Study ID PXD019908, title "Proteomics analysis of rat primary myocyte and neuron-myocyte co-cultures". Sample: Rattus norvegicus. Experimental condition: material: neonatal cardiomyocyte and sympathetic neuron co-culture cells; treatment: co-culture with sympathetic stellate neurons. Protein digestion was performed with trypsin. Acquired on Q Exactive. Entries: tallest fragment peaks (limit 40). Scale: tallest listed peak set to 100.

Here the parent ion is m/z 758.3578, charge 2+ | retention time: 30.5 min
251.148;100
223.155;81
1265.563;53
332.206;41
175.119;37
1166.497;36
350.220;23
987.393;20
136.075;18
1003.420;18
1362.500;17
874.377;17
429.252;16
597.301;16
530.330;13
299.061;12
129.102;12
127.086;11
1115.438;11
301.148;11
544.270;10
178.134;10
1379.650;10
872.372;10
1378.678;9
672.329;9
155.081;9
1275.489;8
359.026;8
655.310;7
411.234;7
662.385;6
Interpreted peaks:
  129.10 y1-H2O
  136.08 immonium Y
  223.16 a2
  251.15 b2
  301.15 y3
  332.21 b3-H2O
  350.22 b3
  411.23 y4-H2O
  429.25 y4
  544.27 y5
  655.31 y6-NH3
  672.33 y6
  874.38 y8
  1003.42 y9
  1166.50 y10
  1265.56 y11
Rank 1: HLVYESDQDKD(-h2o)GK
Match probability: 0.85
Could also be: something else (0.15)
PTMs: dehydration on D11; Mass error: +0.6 ppm; Cleavages seen: 8 of 12; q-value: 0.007; Protein: Calumenin (Calu, O35783); Species: Rattus norvegicus; Order taken from the database: H1-L2, S6-D7, D11-K13